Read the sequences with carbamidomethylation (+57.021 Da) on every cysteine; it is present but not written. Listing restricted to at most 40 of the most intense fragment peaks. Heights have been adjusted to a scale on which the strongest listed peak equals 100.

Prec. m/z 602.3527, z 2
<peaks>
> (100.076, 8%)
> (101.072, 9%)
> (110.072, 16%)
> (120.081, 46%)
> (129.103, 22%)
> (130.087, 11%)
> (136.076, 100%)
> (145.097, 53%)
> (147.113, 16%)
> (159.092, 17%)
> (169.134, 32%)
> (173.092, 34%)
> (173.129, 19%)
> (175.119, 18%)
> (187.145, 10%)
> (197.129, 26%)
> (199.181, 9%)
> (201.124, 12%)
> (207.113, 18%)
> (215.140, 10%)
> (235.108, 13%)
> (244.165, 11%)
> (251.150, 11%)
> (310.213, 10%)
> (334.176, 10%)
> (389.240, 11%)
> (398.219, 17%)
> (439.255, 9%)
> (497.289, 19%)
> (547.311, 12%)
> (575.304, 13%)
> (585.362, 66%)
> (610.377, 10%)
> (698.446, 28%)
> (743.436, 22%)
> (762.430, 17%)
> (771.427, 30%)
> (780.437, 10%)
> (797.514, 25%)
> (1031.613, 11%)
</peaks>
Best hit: TASFVIPVLEK, probability 99%
PTMs: none | Elemental formula: C57H94N12O16 | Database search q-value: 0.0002 | Protein match: Probable eukaryotic initiation factor 4A (Tb10.70.3290, Q38BK1) | Protein's organism: Trypanosoma brucei | Measured neutral mass: 1202.691 Da | Order not shown by the fragments: T1-A2, S3-F4, P7-V8, L9-E10
Fragment matches:
y5: 585.362
a2: 145.097
immonium F: 120.081
b2: 173.092
y6: 698.446
y7: 797.514
y1-H2O: 129.103
y1: 147.113
y3: 389.240
y9: 1031.613
y1-NH3: 130.087
internal VIP: 310.213
internal SFV: 334.176
internal PVLE: 439.255

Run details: organism=Trypanosoma brucei. Sample conditions: material: cells; time: bloodstream form. The protease used was trypsin. For these measurements the instrument was Q Exactive. Fragment peaks have been charge-reduced to 1+ wherever their charge could be determined.